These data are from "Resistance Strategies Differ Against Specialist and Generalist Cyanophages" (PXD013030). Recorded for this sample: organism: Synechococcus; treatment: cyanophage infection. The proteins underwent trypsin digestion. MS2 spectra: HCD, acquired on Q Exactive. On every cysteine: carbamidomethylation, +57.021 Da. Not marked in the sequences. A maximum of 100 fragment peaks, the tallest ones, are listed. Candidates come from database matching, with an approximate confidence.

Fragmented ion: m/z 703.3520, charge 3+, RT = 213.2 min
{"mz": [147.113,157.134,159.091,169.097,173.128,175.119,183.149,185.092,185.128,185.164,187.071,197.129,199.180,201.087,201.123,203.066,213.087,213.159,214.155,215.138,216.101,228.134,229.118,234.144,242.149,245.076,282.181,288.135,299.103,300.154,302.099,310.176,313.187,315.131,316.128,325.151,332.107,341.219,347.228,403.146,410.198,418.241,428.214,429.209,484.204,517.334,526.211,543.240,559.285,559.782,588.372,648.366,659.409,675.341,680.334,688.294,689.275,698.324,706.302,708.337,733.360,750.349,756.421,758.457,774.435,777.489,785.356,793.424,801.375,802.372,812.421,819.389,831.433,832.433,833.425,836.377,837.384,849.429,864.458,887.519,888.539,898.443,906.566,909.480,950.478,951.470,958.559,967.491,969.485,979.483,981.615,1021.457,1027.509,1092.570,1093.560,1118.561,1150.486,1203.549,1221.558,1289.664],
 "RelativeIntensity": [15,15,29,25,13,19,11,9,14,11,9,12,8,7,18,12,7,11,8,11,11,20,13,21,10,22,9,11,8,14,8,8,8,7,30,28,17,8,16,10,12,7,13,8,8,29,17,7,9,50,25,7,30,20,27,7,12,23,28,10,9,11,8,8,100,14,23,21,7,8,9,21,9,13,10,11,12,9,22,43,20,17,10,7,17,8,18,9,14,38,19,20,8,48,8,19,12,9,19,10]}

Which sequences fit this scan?
QLADDYLSDEAIDAAGLLSK [0.99]

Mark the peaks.
y8	774.44
y9	887.52
y7	659.41
y5	517.33
b6	706.30
y6	588.37
b7	819.39
y2	234.14
y10	958.56
b5-17	526.21
int SDE	332.11
y3	347.23
y1	147.11
int LAD	300.15
b4	428.21
b10	1150.49
b6-17	689.28
b2	242.15
y13	1289.66
int SDEA	403.15
int ADD	302.10
y8-18	756.42
a2	214.16
b3	313.19
b7-18	801.38
b6-18	688.29
b5	543.24
int DAAG	315.13

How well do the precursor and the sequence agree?
Computed m/z 703.3513, giving +1.0 ppm error.